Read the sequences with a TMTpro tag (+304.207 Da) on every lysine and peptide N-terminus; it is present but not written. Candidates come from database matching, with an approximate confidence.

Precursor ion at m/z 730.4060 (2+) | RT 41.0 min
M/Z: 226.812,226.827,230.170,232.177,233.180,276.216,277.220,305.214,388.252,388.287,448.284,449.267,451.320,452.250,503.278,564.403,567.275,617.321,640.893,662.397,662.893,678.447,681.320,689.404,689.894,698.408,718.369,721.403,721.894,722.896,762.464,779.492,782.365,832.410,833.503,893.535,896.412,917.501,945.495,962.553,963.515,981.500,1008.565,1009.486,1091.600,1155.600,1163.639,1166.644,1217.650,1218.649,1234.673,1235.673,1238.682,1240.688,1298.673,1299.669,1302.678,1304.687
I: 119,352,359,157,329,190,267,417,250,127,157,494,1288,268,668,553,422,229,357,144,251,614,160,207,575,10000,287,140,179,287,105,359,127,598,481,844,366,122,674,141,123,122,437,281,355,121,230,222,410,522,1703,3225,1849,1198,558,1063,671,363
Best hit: M[Oxidation]DNTNLK
Probability: 0.99
Modified residues: oxidation on M1 | Calculated monoisotopic mass: 1458.7998 Da | Error: -1.6 ppm | Matched intensity: 52% | Bond coverage: 6 of 6 | Protein match: Pyruvate dehydrogenase E1 component (ace, Q6MQR6) | Location: 1-7 | Observed mass: 1458.797 Da
Fragment annotation:
698.408 → prec-CH4SO++
451.320 → y1+
893.535 → y5+
945.495 → b6-CH4SO+
503.278 → b2-CH4SO+
678.447 → y3+
832.410 → b5-CH4SO+
564.403 → y2+
1008.565 → y6+
567.275 → b2+
305.214 → whole tag
896.412 → b5+
779.492 → y4+
718.369 → b4-CH4SO+
1009.486 → b6+
452.250 → b1+
617.321 → b3-CH4SO+
721.894 → prec-NH3++
681.320 → b3+
721.403 → prec-H2O++
782.365 → b4+
981.500 → a6+
762.464 → y4-NH3+

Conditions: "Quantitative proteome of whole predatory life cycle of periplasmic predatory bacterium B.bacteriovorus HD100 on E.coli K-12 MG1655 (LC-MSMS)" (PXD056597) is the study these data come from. Sample: Bdellovibrio bacteriovorus HD100. Sample conditions: strain: HD100 and K-12 MG1655; material: cell pellet; genotype: wild type; medium: Ca/HEPES buffer. Digestion: trypsin. The peptides were measured on Orbitrap Fusion Lumos.